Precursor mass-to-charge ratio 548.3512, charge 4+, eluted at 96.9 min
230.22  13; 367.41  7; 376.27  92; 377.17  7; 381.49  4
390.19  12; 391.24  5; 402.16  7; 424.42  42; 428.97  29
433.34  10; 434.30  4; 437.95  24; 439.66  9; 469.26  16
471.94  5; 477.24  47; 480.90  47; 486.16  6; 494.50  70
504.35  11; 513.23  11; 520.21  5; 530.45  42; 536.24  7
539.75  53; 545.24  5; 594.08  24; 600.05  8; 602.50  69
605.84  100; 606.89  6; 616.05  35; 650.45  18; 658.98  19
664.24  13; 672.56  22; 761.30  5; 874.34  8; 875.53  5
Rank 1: [+229.1629]-VAIFTLINEINK[+229.1629]K[+229.1629]
Estimated probability: 99%
Matched intensity: 61%
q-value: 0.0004
Species: Mus musculus
Observed mass: 2189.376 Da
Annotation:
367.41,y2++
376.27,y1+
377.17,y1+ iso1
402.16,y6+++
424.42,y3++
428.97,b6-H2O++
437.95,b6++
439.66,y7+++
477.24,y8+++
480.90,y4++
494.50,b7++
513.23,b3+
545.24,y5++
602.50,y6++
616.05,b9++
658.98,y7++
672.56,b10++
761.30,b5+
874.34,b6+
875.53,b6+ iso1

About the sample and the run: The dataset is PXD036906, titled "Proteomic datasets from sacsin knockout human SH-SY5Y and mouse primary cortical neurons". In terms of species, the sample is from Mus musculus. Enzyme: trypsin. Spectra were acquired by CID fragmentation. Low-resolution MS/MS; allow 0.5 m/z on fragment masses.